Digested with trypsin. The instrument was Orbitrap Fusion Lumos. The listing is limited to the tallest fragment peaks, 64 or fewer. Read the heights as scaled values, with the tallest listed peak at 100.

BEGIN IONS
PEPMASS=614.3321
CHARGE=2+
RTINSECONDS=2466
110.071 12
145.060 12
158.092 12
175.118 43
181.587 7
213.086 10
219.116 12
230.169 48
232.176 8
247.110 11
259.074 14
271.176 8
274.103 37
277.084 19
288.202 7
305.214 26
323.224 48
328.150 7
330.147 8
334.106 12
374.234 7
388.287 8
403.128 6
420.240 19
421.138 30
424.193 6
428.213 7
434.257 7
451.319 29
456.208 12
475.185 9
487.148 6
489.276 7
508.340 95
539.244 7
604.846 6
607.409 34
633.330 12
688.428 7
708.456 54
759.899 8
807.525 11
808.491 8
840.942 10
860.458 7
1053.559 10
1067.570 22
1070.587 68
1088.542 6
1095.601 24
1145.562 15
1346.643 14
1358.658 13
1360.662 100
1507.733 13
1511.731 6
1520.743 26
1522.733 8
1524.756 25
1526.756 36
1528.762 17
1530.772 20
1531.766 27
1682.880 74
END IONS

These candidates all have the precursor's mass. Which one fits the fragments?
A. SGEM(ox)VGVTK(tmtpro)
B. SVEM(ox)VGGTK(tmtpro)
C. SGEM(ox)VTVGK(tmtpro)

Selected: C, SGEM(ox)VTVGK(tmtpro). Matched fragment ions of the b and y series: 6 for A, 1 for B and 8 for C.

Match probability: 99%
Annotation: 508.340 y2 | 708.456 y4 | 274.103 b3 | 607.409 y3 | 421.138 b4 | 451.319 y1 | 305.214 tag ion | 334.106 internal-GEM(ox) | 456.208 b5-64 | 145.060 b2 | 807.525 y5 | 403.128 b4-18